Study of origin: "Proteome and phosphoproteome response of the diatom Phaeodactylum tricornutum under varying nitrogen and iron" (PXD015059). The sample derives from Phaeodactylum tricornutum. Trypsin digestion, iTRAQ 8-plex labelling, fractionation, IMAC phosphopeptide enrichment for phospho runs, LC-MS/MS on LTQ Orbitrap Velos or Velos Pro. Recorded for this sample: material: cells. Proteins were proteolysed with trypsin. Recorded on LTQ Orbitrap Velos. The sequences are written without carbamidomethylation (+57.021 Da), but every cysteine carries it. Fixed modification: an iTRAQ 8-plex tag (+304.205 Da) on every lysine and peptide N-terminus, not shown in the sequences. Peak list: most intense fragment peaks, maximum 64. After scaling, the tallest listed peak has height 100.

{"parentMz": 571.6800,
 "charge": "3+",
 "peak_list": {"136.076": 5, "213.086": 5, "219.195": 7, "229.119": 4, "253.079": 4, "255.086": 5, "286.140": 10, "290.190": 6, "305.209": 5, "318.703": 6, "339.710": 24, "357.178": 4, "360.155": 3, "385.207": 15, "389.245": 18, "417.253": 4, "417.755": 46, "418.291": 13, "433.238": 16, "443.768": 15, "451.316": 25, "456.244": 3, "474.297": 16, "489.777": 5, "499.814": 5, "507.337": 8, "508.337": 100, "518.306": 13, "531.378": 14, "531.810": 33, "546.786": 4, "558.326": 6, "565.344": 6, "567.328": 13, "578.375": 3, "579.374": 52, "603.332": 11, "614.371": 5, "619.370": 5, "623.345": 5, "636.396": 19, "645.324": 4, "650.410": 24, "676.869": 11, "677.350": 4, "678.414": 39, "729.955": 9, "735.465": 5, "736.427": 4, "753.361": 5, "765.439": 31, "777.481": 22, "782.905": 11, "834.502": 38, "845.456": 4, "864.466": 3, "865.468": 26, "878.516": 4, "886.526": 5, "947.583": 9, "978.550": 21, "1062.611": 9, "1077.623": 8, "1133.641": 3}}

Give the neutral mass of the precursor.
The value is 1712.018 Da, the product of (m/z − 1.00728) and 3.

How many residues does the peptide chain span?
10 residues long.

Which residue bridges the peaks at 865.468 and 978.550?
The residue mass of leucine or isoleucine (L/I) is 113.084, which matches the gap of 113.082.

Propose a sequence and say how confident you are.
NGFIELVQGK, 98%

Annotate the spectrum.
whole tag 305.21, y3²⁺ 318.70, y1 451.32, y2 508.34, y8²⁺ 619.37, b3 623.35, y3 636.40, y4 735.47, b4 736.43, b5 865.47, b6 978.55, b7 1077.62

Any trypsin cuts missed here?
It has none.